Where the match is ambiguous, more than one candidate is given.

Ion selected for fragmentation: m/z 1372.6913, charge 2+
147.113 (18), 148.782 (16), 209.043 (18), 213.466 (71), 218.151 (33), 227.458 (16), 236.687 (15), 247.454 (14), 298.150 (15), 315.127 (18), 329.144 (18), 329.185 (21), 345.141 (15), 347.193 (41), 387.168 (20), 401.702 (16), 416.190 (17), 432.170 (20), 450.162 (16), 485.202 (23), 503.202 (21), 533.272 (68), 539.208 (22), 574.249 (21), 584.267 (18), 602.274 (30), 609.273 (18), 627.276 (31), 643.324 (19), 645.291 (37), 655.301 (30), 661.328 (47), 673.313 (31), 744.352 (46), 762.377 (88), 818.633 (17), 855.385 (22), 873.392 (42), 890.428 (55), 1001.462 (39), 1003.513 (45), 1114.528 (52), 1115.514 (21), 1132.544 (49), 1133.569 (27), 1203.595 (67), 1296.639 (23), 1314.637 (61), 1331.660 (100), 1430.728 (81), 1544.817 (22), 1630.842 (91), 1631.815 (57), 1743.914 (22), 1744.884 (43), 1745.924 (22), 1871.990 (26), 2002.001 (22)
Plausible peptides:
#1 VSTDQAAAEQLSLVQAELQTQWEAK, probability 0.99
Modifications: none
Theoretical neutral mass: 2743.3665 Da
Matched intensity: 70%
Backbone bonds with an ion: 18 of 24
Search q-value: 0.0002
Protein: FK506-binding protein 15 (FKBP15, Q5T1M5)
Position in protein: 784-808
Organism: Homo sapiens
Order taken from the database: V1-A6, S12-L13
Marked peaks:
147.113 18 y1+
148.782 16 ?
209.043 18 ?
213.466 71 ?
218.151 33 y2+
227.458 16 ?
236.687 15 ?
247.454 14 ?
298.150 15 ?
315.127 18 DQA internal
329.144 18 AEQ internal
329.185 21 y3-H2O+
345.141 15 TDQ internal
347.193 41 y3+
387.168 20 WEA internal
401.702 16 ?
416.190 17 TQW internal
432.170 20 STDQ internal
450.162 16 ?
485.202 23 ?
503.202 21 ?
533.272 68 y4+
539.208 22 ?
574.249 21 ?
584.267 18 b6-H2O+
602.274 30 b6+
609.273 18 ?
627.276 31 ?
643.324 19 y5-H2O+
645.291 37 ?
655.301 30 b7-H2O+
661.328 47 y5+
673.313 31 b7+
744.352 46 b8+
762.377 88 y6+
818.633 17 ?
855.385 22 b9-H2O+
873.392 42 b9+
890.428 55 y7+
1001.462 39 b10+
1003.513 45 y8+
1114.528 52 b11+
1115.514 21 ?
1132.544 49 y9+
1133.569 27 ?
1203.595 67 y10+
1296.639 23 b13-H2O+
1314.637 61 b13+
1331.660 100 y11+
1430.728 81 y12+
1544.817 22 ?
1630.842 91 y14+
1631.815 57 ?
1743.914 22 y15+
1744.884 43 ?
1745.924 22 ?
1871.990 26 y16+
2002.001 22 ?

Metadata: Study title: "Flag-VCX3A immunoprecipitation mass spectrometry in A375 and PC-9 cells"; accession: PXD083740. The sample comes from Homo sapiens. Sample conditions: material: nuclear extract; genotype: doxycycline-inducible 3xFlag-VCX3A; extract: anti-Flag immunoprecipitate. Protease used: trypsin. Mass spectrometer: Q Exactive HF. Fragmentation method: HCD.